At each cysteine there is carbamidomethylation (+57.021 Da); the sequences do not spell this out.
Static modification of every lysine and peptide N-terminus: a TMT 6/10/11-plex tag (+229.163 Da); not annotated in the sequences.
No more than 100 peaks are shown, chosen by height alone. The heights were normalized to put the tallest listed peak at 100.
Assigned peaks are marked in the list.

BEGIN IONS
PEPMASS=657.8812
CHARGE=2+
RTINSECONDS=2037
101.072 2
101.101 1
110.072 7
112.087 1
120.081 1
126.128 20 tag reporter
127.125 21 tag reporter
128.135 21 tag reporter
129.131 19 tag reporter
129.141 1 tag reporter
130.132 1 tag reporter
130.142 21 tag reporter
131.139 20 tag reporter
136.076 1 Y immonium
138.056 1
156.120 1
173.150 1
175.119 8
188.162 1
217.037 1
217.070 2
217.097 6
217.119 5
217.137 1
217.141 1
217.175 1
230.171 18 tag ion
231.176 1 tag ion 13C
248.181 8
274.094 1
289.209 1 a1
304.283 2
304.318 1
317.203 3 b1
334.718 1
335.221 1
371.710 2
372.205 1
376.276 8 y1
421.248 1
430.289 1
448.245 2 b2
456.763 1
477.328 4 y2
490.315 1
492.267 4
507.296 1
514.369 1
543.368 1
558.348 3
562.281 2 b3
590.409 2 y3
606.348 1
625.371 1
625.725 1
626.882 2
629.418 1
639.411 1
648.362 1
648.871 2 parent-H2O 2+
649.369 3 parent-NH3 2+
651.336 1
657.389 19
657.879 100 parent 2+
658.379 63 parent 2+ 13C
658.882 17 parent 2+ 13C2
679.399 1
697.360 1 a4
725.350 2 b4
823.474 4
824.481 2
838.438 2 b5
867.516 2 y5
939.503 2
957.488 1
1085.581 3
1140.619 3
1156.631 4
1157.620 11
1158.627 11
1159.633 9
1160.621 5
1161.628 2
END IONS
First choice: SMNYLTK, probability 99%
Monoisotopic mass: 1313.7419 Da
Share of listed intensity explained: 69%
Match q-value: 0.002
Neutral mass: 1313.748 Da
Termini: one end was not made by the enzyme

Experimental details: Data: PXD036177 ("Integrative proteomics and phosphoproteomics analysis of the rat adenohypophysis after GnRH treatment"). The sample was obtained from Rattus norvegicus. Protein digestion was performed with trypsin. The instrument was Q Exactive HF, and the fragmentation method was HCD.